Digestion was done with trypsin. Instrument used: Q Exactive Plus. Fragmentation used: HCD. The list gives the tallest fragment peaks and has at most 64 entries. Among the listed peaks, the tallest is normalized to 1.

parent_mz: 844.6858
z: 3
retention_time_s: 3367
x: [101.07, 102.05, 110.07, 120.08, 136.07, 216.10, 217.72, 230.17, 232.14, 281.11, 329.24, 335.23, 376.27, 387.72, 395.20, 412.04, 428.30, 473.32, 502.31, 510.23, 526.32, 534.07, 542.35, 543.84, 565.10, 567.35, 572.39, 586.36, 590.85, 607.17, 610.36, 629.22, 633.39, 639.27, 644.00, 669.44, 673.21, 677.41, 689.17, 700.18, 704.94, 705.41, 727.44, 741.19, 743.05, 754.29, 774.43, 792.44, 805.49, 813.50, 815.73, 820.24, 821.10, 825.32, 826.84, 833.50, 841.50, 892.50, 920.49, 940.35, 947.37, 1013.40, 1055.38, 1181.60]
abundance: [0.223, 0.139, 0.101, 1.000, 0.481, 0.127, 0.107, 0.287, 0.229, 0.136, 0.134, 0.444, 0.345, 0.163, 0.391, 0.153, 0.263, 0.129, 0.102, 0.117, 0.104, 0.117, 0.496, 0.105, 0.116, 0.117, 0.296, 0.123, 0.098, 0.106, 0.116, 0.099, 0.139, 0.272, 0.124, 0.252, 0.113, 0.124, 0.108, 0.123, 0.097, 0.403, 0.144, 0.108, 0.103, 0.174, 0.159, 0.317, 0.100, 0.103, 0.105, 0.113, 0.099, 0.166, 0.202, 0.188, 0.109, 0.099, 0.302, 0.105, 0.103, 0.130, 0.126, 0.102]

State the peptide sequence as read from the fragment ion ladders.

Neutral precursor mass: 2531.036 Da, from m/z 844.6858 at charge 3+.

y series from the C-terminal end, starting value H2O + H+ (19.018):
y2 232.14: +213.12 = possibly G + R, or N + V
y3 395.20: +163.06 = Y
y4 510.23: +115.03 = D
y5 639.27: +129.04 = E
y6 754.29: +115.02 = D
y7 825.32: +71.03 = A
y8 940.35: +115.03 = D
y9 1055.38: +115.03 = D
MH+ - last y ion: 1476.66 = a gap of unknown composition

Reading the b ions from the N-terminus, with a proton (1.007) as the start:
b1 329.24: +328.23 = V with the terminal +229.16
b2 428.30: +99.06 = V
b3 542.35: +114.05 = N
b4 705.41: +163.06 = Y
b5 792.44: +87.03 = S
b6 920.49: +128.05 = Q
b8 1181.60: +261.11 = possibly F + N

Joining the ladders at b 1181.60 and y 1055.38: 296.07 = a gap of unknown composition

Together the steps give (tmt)-VVNYSQ[gap 261.11][gap 296.07]DDADEDY[gap 213.12], with each open stretch written as its mass.

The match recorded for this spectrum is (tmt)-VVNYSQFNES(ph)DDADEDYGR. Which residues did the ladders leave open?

- FN: calculated 261.111, observed 261.11
- ES(ph): calculated 296.041, observed 296.07
- GR: calculated 213.123, observed 213.12
Whole peptide: calculated 2531.033 Da, measured 2531.036.

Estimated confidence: very high, 99%
Ions assigned:
101.07: Imm-Q
102.05: Imm-E
120.08: Imm-F
136.07: Imm-Y
216.10: internal SQ
230.17: tag ion
232.14: y2
329.24: b1
395.20: y3
428.30: b2
510.23: y4
542.35: b3
639.27: y5
677.41: a4
705.41: b4
754.29: y6
774.43: b5-18
792.44: b5
825.32: y7
892.50: a6
920.49: b6
940.35: y8
1055.38: y9
1181.60: b8